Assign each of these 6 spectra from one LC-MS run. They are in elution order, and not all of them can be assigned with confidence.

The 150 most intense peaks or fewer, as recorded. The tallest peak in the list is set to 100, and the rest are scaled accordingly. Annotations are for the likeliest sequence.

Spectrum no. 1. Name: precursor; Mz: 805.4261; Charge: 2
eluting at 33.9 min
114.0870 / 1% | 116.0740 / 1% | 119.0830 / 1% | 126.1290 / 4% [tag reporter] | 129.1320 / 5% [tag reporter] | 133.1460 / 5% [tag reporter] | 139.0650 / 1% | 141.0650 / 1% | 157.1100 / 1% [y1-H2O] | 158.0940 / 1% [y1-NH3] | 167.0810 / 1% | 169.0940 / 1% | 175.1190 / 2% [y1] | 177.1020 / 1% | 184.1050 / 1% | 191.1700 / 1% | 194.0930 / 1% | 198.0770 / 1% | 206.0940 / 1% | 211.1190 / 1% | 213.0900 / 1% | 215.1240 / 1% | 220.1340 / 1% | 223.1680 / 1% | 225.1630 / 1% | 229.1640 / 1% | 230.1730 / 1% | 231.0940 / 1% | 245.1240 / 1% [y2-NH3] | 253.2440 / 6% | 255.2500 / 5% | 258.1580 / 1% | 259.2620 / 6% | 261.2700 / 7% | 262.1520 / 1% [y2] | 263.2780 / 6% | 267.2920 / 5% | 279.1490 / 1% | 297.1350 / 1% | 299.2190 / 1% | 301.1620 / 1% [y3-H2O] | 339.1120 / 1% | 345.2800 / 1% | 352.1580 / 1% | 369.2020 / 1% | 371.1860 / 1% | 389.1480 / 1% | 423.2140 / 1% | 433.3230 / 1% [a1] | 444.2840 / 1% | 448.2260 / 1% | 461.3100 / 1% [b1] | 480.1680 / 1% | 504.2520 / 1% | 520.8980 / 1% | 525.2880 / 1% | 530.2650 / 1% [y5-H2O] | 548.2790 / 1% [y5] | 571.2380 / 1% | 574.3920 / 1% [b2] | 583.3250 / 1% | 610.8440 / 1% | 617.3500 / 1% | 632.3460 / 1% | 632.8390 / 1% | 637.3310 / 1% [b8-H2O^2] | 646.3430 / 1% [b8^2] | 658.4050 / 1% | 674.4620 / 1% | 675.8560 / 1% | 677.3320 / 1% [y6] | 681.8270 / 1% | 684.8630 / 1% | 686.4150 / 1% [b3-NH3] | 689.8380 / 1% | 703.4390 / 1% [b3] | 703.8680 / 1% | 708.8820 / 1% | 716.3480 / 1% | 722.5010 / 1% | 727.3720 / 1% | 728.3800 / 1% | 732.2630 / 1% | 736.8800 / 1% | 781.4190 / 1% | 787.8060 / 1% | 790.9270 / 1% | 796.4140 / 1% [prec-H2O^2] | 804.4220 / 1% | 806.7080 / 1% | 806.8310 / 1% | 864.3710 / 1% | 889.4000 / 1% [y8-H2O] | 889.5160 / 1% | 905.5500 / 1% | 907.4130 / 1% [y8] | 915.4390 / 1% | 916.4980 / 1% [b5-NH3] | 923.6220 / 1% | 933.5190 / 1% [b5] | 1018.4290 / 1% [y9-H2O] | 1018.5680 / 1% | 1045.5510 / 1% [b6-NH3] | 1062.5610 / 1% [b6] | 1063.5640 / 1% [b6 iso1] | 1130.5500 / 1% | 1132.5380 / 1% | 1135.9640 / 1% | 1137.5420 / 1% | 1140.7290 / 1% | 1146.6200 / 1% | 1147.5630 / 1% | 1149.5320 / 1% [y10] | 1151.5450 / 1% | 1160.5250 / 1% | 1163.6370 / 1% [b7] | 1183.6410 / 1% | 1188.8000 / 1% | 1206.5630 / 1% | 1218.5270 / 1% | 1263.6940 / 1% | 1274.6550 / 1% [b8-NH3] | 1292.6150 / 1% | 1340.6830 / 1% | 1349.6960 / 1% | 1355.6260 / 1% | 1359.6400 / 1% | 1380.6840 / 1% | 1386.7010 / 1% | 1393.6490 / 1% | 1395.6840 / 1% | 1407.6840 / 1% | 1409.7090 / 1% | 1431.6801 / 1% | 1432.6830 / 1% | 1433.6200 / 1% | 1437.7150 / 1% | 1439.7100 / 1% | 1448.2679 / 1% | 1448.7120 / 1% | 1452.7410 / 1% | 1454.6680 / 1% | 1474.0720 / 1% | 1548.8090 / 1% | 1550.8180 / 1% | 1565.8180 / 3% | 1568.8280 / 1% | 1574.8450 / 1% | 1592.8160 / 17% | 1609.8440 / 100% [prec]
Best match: [TMTpro]-RLETEETQGSR (60%)

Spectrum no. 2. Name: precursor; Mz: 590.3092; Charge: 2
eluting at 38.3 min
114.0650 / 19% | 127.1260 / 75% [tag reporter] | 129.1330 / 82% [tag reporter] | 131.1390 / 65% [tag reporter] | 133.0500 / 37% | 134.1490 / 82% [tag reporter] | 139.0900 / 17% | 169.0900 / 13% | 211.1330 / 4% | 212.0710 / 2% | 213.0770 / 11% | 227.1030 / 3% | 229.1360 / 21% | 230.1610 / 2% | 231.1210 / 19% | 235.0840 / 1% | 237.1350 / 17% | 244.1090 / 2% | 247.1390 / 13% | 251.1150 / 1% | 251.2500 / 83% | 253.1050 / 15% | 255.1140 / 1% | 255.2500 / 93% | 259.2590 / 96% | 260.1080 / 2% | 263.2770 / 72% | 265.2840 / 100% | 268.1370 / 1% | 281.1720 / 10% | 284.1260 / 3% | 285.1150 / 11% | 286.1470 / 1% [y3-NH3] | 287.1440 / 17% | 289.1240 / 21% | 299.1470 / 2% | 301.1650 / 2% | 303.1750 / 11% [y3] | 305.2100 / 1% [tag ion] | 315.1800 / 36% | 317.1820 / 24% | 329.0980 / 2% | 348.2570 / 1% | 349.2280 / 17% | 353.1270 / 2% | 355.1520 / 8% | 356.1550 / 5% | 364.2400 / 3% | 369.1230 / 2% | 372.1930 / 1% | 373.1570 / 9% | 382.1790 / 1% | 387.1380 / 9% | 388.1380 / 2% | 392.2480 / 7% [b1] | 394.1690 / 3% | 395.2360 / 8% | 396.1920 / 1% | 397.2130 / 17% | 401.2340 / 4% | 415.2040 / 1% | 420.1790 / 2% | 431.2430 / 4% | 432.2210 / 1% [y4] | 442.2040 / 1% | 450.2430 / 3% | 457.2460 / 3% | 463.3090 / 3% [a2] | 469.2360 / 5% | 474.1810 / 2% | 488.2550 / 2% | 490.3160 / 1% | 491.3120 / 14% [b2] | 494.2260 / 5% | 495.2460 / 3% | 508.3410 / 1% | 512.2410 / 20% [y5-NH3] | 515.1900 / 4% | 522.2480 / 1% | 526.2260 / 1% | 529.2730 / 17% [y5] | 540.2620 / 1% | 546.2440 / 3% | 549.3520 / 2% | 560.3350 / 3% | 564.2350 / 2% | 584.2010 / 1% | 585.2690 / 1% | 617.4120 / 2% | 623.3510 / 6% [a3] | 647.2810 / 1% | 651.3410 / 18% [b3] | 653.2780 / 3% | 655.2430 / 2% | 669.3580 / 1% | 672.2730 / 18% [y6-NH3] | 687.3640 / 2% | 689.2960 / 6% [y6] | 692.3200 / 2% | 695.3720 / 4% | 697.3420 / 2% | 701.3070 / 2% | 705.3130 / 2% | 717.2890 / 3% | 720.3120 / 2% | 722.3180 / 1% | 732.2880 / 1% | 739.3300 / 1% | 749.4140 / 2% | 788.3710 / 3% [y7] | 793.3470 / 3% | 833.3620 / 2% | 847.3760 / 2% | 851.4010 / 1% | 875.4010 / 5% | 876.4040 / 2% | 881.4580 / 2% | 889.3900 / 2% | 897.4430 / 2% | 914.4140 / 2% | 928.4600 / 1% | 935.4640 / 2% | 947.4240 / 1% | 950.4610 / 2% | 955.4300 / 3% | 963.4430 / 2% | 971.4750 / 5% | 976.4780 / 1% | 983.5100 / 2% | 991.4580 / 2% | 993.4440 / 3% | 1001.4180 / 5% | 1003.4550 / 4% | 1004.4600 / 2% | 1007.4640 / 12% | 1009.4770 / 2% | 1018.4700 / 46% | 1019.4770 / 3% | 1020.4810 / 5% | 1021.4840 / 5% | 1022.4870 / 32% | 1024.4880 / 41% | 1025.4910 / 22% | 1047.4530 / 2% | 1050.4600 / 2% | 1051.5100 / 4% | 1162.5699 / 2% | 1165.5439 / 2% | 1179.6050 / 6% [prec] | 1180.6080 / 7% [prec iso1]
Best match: [TMTpro]-SVC[Carbamidomethyl]PEGAR (90%)

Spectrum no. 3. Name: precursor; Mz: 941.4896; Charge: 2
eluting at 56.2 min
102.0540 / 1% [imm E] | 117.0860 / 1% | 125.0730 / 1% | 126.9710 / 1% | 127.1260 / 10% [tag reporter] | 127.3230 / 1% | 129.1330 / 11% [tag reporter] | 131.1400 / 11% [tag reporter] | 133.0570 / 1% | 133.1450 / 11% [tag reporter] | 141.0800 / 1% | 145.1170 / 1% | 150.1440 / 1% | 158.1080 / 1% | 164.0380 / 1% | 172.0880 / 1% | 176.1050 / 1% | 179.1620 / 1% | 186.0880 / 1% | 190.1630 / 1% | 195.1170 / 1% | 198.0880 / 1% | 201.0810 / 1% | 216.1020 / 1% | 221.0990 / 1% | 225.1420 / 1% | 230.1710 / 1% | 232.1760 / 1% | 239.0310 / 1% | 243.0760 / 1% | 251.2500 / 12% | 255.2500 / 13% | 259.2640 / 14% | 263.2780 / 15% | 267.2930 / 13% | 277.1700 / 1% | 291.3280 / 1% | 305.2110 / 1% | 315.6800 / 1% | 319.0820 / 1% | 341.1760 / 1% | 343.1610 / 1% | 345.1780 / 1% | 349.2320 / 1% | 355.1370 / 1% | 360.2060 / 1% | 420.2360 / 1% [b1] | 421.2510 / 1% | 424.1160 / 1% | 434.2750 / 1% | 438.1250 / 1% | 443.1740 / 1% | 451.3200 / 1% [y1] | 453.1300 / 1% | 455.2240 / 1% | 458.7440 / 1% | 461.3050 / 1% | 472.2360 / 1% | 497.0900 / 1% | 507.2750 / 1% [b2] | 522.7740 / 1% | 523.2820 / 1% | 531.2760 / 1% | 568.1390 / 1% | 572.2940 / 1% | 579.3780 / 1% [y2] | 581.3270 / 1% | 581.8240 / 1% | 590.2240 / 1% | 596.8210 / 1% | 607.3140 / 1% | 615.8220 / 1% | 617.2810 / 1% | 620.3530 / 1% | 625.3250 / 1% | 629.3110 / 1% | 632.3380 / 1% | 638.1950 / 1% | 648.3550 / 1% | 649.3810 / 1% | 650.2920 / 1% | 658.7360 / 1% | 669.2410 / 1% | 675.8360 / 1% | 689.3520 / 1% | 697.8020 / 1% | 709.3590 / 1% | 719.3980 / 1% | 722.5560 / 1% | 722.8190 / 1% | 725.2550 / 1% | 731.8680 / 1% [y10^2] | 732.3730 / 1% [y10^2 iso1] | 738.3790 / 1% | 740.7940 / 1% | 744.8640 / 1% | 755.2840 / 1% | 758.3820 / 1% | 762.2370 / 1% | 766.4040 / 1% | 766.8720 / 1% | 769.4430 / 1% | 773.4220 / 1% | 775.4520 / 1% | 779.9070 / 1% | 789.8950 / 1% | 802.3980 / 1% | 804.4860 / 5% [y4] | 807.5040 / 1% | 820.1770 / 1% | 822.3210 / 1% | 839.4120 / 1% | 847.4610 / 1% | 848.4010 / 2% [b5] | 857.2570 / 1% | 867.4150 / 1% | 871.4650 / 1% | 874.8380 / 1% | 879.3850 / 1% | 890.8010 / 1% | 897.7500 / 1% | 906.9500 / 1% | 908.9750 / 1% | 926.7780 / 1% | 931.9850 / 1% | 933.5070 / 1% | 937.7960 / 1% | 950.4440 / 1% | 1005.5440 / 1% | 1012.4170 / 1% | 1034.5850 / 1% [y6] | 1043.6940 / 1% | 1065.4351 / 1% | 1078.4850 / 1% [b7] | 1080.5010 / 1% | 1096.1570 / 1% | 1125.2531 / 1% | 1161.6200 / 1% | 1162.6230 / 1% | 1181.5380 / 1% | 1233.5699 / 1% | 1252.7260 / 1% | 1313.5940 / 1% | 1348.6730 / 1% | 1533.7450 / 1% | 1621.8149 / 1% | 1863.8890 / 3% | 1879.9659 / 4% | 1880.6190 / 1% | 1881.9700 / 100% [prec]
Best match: [TMTpro]-DSPEDTEPQQK[TMTpro] (60%)

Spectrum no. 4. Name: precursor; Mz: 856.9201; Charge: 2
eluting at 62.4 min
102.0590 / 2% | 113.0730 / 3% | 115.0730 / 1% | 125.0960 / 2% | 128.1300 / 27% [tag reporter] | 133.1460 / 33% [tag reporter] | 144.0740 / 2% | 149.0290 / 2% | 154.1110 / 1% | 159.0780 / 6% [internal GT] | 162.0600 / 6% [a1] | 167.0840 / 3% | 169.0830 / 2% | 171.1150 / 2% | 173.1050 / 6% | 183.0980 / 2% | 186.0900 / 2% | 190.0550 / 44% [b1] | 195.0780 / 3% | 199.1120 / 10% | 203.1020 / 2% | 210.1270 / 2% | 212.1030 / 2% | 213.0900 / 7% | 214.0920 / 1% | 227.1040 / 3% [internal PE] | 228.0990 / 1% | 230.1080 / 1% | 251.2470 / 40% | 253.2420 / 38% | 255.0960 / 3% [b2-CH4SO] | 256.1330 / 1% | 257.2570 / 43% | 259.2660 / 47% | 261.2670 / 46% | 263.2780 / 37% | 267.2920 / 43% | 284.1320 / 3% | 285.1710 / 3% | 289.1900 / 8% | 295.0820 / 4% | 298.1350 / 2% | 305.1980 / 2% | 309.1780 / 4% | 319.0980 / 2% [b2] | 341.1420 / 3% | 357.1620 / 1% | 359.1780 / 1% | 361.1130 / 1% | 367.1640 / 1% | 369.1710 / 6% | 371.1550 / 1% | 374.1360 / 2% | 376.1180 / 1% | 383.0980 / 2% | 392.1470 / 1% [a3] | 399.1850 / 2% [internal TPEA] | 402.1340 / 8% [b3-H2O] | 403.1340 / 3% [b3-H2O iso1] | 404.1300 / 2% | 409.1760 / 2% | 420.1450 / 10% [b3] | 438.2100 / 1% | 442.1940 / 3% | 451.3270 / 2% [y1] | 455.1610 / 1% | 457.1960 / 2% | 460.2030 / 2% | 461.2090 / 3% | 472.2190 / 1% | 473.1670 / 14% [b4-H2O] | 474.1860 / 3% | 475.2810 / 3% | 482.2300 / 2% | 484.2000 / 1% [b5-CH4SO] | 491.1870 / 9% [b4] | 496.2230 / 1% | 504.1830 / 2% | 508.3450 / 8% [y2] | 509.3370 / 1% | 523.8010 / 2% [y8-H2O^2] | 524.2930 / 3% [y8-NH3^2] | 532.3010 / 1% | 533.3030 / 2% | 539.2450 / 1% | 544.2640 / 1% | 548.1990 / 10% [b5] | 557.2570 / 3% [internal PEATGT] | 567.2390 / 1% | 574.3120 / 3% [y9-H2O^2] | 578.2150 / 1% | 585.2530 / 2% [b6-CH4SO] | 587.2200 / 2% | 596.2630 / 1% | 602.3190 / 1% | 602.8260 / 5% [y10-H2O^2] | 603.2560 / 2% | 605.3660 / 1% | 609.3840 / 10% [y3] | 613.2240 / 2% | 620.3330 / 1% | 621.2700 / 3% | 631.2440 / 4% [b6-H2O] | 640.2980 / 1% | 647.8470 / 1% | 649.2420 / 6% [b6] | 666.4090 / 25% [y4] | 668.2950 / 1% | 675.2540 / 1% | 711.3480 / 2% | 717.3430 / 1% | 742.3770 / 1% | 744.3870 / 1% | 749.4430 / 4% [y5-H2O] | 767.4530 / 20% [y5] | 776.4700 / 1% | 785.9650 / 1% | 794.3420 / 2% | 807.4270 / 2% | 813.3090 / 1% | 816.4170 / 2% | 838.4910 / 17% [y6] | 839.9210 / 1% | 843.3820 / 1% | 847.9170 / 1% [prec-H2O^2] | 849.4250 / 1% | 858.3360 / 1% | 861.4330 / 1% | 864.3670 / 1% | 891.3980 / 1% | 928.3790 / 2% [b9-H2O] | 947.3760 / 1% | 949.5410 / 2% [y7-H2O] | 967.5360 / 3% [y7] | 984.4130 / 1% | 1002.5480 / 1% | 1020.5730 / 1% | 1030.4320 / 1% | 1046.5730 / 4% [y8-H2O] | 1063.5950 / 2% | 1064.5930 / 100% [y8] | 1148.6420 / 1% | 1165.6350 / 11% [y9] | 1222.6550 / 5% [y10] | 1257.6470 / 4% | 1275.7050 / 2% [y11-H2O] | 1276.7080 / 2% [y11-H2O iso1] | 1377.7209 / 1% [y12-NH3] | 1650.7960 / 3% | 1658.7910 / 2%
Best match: [Acetyl]-M[Oxidation]ETAGTPEATGTGK[TMTpro] (99%)

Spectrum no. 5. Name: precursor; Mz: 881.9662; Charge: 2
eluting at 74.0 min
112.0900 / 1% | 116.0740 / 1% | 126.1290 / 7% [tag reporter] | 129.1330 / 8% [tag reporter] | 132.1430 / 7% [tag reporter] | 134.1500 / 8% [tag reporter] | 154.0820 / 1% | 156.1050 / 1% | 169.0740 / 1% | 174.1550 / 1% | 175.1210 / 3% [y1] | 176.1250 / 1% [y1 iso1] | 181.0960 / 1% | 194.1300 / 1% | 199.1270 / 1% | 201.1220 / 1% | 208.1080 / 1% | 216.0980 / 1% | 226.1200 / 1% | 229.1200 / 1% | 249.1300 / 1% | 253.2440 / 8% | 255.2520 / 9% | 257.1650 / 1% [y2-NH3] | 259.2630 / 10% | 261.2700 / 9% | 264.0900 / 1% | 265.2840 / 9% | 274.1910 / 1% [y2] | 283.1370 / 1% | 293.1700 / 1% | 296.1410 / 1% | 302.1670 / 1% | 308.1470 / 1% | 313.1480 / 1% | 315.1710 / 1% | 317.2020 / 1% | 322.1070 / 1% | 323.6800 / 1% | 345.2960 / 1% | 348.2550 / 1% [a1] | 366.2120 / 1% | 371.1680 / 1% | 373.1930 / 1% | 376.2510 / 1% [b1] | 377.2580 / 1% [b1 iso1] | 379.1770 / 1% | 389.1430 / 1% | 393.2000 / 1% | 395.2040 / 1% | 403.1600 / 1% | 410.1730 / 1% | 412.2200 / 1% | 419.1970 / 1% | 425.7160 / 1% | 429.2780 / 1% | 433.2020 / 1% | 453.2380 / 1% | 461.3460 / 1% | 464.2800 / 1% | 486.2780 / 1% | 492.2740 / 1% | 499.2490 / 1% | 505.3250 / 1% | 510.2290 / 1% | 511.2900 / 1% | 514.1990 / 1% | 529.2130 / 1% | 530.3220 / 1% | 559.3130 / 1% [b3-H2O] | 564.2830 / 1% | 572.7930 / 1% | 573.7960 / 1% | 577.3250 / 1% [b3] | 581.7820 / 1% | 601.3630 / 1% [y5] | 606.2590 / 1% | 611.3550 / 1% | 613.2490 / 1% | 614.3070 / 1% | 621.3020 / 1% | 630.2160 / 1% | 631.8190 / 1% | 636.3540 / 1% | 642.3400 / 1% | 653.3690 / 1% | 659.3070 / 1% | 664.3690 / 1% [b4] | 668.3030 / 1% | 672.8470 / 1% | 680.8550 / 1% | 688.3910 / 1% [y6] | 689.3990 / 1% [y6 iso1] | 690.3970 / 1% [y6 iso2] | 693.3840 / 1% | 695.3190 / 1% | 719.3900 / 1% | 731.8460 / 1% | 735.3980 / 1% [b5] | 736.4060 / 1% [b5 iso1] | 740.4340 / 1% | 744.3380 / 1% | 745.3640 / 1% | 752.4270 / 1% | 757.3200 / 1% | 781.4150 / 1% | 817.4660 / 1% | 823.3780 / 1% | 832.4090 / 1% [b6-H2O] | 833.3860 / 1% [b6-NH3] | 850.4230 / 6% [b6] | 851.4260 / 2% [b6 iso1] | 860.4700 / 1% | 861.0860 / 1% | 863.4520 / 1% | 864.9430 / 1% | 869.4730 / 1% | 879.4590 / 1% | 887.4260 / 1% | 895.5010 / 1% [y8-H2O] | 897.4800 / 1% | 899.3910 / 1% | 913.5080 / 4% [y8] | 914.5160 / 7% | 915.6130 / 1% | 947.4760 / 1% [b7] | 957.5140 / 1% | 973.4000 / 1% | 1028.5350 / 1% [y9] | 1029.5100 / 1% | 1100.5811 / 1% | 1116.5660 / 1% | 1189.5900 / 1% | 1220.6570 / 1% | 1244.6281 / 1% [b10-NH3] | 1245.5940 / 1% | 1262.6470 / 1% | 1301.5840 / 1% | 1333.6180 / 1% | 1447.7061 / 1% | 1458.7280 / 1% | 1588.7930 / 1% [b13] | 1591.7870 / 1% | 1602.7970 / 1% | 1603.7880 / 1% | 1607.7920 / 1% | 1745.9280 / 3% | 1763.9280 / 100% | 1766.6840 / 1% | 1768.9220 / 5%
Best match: [TMTpro]-ASNSADPQSVVEVR (60%)

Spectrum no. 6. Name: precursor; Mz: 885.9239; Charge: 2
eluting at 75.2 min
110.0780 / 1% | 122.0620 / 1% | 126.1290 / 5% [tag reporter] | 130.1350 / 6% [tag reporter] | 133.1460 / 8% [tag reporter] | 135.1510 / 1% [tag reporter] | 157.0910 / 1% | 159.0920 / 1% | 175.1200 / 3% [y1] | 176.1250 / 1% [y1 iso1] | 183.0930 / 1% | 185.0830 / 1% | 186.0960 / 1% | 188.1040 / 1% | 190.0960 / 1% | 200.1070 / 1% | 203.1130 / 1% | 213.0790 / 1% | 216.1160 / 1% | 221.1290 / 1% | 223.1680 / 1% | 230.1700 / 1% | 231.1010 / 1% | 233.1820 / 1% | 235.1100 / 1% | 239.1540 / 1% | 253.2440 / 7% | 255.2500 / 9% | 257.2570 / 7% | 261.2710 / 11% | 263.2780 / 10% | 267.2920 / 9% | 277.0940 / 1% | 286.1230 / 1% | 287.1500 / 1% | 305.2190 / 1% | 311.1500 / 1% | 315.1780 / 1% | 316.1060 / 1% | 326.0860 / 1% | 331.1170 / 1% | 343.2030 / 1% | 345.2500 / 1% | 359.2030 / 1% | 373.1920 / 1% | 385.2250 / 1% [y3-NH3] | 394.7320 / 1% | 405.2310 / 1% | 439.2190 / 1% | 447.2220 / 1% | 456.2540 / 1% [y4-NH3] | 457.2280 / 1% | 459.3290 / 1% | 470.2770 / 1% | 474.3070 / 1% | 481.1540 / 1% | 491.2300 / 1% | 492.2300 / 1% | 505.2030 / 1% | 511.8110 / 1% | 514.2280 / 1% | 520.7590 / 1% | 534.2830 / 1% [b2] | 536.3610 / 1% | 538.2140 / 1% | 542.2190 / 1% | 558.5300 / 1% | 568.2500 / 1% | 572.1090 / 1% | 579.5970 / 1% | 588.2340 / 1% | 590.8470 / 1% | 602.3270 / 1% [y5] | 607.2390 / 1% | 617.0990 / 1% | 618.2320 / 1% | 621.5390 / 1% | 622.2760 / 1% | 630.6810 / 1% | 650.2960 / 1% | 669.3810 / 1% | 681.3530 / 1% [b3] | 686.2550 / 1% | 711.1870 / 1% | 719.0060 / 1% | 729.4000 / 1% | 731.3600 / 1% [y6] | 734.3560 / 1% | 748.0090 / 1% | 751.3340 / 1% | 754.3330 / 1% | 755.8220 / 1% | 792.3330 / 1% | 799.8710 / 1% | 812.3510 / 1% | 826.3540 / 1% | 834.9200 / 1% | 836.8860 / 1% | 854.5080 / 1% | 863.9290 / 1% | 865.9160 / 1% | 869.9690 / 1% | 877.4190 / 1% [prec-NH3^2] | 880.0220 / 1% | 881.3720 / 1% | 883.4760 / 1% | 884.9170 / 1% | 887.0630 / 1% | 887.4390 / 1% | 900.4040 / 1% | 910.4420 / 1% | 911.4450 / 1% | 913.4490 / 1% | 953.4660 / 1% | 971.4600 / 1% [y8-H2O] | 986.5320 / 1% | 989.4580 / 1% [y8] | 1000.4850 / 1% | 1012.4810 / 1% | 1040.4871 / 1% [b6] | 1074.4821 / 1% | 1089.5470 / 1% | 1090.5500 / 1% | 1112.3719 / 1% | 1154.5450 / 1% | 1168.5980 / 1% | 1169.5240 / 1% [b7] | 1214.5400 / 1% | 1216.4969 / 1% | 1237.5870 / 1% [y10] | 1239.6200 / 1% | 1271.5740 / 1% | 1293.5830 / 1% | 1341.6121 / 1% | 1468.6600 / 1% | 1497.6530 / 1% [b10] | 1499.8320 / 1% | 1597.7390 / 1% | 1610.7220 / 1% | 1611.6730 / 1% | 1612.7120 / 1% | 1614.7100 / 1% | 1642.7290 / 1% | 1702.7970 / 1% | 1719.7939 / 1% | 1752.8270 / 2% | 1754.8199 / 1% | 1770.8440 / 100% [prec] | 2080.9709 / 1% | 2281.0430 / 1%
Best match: [TMTpro]-NDFTEEEEAQVR (60%)

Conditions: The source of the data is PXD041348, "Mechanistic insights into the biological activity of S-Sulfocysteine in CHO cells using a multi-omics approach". The sample under study is from Cricetulus griseus. Recorded for this sample: run type: fraction series; strain: CHO-K1 GS; material: cells; extract: tryptic peptides, high pH reversed-phase fraction; fraction: fraction 1. Proteins were proteolysed with trypsin. MS/MS acquired on timsTOF Pro.